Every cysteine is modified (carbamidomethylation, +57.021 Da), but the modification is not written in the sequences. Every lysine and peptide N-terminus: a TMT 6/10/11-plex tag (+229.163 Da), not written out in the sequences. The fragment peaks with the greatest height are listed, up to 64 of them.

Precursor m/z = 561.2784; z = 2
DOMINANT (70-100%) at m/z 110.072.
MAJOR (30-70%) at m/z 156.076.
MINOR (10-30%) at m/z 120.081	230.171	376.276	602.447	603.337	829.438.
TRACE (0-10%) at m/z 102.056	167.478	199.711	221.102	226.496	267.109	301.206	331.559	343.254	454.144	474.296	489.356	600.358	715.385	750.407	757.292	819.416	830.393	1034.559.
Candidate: LMEFSEH
Confidence: very high
Modified residues: only the fixed ones
Molecular formula: C47[13C]4H77N10[15N]O15S
Monoisotopic mass: 1120.5426 Da
Precursor error: -0.3 ppm
Cleavages seen: 5 of 6
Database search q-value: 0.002
Source protein: TGF-beta receptor type-2 (TGFBR2, P37173)
Organism: Homo sapiens
Neutral mass: 1120.542 Da
Labelled peaks: H immonium at 110.072; y1 at 156.076; whole tag at 230.171; b3 at 603.337; F immonium at 120.081; b1 at 343.254; b2 at 474.296; b4 at 750.407; E immonium at 102.056; y2-H2O at 267.109

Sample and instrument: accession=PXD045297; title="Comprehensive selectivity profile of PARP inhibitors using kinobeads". Sample source (organism): Homo sapiens. Sample conditions: material: lysate mix of HEK293, K-562, HepG2 cells and placenta; method: kinobeads pull-down, TMT labelled. Proteolysis was carried out with trypsin.